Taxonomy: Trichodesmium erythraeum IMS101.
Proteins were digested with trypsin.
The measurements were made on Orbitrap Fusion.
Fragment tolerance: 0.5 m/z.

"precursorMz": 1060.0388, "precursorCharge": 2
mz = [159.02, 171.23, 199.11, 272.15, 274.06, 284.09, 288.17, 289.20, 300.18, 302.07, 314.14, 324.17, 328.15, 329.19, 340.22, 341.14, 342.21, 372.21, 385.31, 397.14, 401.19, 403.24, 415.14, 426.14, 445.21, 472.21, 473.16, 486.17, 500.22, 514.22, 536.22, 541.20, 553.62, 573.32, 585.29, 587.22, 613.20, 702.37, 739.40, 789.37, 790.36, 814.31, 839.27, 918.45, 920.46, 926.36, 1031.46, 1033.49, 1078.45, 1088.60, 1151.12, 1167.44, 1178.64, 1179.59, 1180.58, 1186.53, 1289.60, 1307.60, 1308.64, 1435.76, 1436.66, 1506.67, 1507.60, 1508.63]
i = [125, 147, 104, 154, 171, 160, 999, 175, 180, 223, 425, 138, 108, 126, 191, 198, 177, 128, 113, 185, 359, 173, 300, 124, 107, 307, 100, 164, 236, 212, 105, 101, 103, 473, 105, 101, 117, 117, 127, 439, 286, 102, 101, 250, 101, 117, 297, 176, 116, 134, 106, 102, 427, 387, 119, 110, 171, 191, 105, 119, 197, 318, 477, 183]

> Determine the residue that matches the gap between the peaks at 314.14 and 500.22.
The gap amounts to 186.08; the matching residue is tryptophan (W) at residue mass 186.08.

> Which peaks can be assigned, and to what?
288.17 y(2) +LR | 403.24 y(3) +D | 573.32 y(5) +GI | 702.37 y(6) +E | 789.37 y(7) +S | 918.45 y(8) +E | 1031.46 y(9) +L | 1178.64 y(10) +F | 1435.76 y(12) +EQ | 1506.67 y(13) +A | 199.11 b(2) +VV | 314.14 b(3) +D | 500.22 b(4) +W | 613.20 b(5) +L | 1088.60 b(9) | 1289.60 y(11)-NH3 | 171.23 a(2) | 472.21 a(4) | 585.29 a(5) | 159.02 immonium W | 790.36 y(7) M+1 | 1179.59 y(10) M+1

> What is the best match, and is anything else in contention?
VVDWLAEQFLESEGIDLR - 0.99

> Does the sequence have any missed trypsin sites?
No missed cleavages.

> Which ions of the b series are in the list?
b2, b3, b4, b5 and b9.

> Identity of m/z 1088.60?
The ion b(9) gives the peak at m/z 1088.60; it corresponds to the first 9 residues (VVDWLAEQF), charge 1+.